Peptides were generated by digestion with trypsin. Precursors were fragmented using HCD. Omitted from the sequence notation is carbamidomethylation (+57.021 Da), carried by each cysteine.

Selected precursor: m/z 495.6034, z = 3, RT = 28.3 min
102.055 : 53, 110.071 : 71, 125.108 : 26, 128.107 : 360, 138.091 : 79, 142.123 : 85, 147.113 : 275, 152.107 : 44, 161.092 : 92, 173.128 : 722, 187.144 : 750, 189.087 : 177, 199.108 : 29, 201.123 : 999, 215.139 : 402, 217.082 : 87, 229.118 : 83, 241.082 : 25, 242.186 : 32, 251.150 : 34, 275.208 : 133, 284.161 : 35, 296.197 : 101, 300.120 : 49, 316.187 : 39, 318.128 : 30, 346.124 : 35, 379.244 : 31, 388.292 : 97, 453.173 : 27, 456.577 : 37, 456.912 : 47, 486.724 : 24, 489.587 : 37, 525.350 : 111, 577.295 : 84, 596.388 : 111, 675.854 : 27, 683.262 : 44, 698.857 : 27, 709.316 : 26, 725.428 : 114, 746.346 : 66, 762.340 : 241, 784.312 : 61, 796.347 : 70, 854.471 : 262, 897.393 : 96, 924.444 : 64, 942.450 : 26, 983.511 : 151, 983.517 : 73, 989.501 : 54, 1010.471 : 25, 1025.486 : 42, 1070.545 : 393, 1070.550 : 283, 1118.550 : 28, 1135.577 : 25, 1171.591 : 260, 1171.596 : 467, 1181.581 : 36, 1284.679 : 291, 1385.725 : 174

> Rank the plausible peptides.
VTLTSEEEAHLKK
Match probability: 0.99
Also possible: -

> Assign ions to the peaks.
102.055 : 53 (imm. E), 110.071 : 71 (imm. H), 125.108 : 26 (?), 128.107 : 360 (?), 138.091 : 79 (?), 142.123 : 85 (?), 147.113 : 275 (y1+), 152.107 : 44 (?), 161.092 : 92 (internal TS-CO), 173.128 : 722 (a2+), 187.144 : 750 (internal TL-CO), 189.087 : 177 (internal TS), 199.108 : 29 (?), 201.123 : 999 (b2+), 215.139 : 402 (internal TL), 217.082 : 87 (internal SE), 229.118 : 83 (?), 241.082 : 25 (?), 242.186 : 32 (internal LK), 251.150 : 34 (internal HL), 275.208 : 133 (y2+), 284.161 : 35 (?), 296.197 : 101 (b3-H2O+), 300.120 : 49 (internal TSE-H2O), 316.187 : 39 (internal TLT), 318.128 : 30 (internal TSE), 346.124 : 35 (internal SEE), 379.244 : 31 (internal HLK), 388.292 : 97 (y3+), 453.173 : 27 (?), 456.577 : 37 (?), 456.912 : 47 (?), 486.724 : 24 (?), 489.587 : 37 (?), 525.350 : 111 (y4+), 577.295 : 84 (y10-H2O++), 596.388 : 111 (y5+), 675.854 : 27 (?), 683.262 : 44 (?), 698.857 : 27 (?), 709.316 : 26 (?), 725.428 : 114 (y6+), 746.346 : 66 (?), 762.340 : 241 (?), 784.312 : 61 (?), 796.347 : 70 (?), 854.471 : 262 (y7+), 897.393 : 96 (?), 924.444 : 64 (?), 942.450 : 26 (b9-H2O+), 983.511 : 151 (?), 983.517 : 73 (y8+), 989.501 : 54 (?), 1010.471 : 25 (?), 1025.486 : 42 (?), 1070.545 : 393 (?), 1070.550 : 283 (y9+), 1118.550 : 28 (?), 1135.577 : 25 (?), 1171.591 : 260 (?), 1171.596 : 467 (y10+), 1181.581 : 36 (?), 1284.679 : 291 (y11+), 1385.725 : 174 (y12+)

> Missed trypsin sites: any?
Cleavage did not occur after K12; the total is 1.

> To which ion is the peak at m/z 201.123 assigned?
m/z: 201.123 | Ion: b2+ | Description: the first 2 residues (VT), charge 1+

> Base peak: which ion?
The peak at m/z 201.123 is assigned to b2+, which represents the first 2 residues (VT), charge 1+.

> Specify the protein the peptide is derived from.
L-lactate dehydrogenase A chain (LDHA, P13491, Oryctolagus cuniculus), residues 306 to 318; it is shared, with other genes numbering 1.